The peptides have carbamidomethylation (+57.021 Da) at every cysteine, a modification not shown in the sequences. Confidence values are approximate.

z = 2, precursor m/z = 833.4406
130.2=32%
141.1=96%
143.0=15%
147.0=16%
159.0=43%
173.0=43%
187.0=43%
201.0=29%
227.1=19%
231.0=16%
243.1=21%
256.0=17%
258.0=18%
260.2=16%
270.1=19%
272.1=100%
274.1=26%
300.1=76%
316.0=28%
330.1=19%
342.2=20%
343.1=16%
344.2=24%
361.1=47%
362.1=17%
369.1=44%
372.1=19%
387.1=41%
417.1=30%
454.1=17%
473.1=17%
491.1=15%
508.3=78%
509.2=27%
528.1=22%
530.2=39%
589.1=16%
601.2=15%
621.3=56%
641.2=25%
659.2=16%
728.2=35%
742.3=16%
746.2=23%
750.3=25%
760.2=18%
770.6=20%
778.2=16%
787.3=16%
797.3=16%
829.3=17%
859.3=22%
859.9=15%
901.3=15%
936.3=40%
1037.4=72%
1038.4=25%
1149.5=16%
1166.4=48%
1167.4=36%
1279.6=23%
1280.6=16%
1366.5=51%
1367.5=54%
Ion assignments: y_1 +K 147.0 | y_2 +L 260.2 | y_3 +T 361.1 | y_4 +F 508.3 | y_5 +L 621.3 | y_6 +E 750.3 | y_8 +GE 936.3 | y_9 +T 1037.4 | y_10 +E 1166.4 | y_11 +L 1279.6 | y_12 +S 1366.5 | b_2 +IW 300.1 | b_3 +S 387.1 | b_7 787.3 | y_2-NH3 243.1 | y_3-NH3 344.2 | y_4-NH3 491.1 | y_10-NH3 1149.5 | b_3-H2O 369.1 | a_2 272.1 | a_5 601.2 | Imm-W 159.0 | y_3 M+1 362.1 | y_4 M+1 509.2 | y_9 M+1 1038.4 | y_10 M+1 1167.4 | y_11 M+1 1280.6 | y_12 M+1 1367.5
Candidates:
  IWSLETGEELFTLK (99%)
Formula: C78H120N16O24
Calculated monoisotopic mass: 1664.8661 Da
Mass error: +0.3 ppm
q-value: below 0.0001
Protein: WD-40 repeat (Tery_3206, Q10ZJ8)
Protein's organism: Trichodesmium erythraeum

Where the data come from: The origin of the sample is Trichodesmium erythraeum IMS101. Sample conditions: strain: IMS101. The proteins had been digested by trypsin. MS instrument: Orbitrap Fusion. Fragments were measured at unit resolution, so match them within 0.5 m/z.